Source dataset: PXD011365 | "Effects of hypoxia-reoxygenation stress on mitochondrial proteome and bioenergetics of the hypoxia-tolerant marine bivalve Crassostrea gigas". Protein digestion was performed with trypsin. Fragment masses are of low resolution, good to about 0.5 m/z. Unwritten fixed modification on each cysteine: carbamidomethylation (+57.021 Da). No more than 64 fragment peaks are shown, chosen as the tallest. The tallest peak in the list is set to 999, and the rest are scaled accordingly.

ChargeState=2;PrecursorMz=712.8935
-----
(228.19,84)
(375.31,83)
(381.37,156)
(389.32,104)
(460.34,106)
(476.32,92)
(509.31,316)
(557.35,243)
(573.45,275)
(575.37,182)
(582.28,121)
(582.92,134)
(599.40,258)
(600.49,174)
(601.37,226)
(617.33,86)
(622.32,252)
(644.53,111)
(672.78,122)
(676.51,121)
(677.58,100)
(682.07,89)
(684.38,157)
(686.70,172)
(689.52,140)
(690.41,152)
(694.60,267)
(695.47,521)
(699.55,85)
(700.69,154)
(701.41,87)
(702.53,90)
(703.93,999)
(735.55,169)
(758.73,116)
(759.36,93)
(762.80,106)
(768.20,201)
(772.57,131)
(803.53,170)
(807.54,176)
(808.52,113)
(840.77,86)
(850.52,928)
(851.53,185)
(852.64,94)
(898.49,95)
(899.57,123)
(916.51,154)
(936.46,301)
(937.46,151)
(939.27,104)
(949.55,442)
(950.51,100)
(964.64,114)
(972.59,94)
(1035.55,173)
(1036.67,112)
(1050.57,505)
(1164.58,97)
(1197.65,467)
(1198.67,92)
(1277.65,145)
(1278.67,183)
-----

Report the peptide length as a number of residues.
Residues: 12.

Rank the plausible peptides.
1) LNFTVDLIQYAK, confident

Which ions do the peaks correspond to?
- 381.37: y3
- 509.31: y4
- 622.32: y5
- 735.55: y6
- 850.52: y7
- 949.55: y8
- 1050.57: y9
- 1197.65: y10
- 599.40: y10^2+
- 228.19: b2
- 375.31: b3
- 476.32: b4
- 575.37: b5
- 690.41: b6
- 803.53: b7
- 916.51: b8
- 1278.67: b11
- 557.35: b5-H2O
- 898.49: b8-H2O
- 899.57: b8-NH3
- 703.93: p-H2O^2+
- 851.53: y7 13C
- 950.51: y8 13C
- 1198.67: y10 13C

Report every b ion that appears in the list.
b2, b3, b4, b5, b6, b7, b8 and b11.

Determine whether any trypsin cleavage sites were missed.
Missed cleavages: none.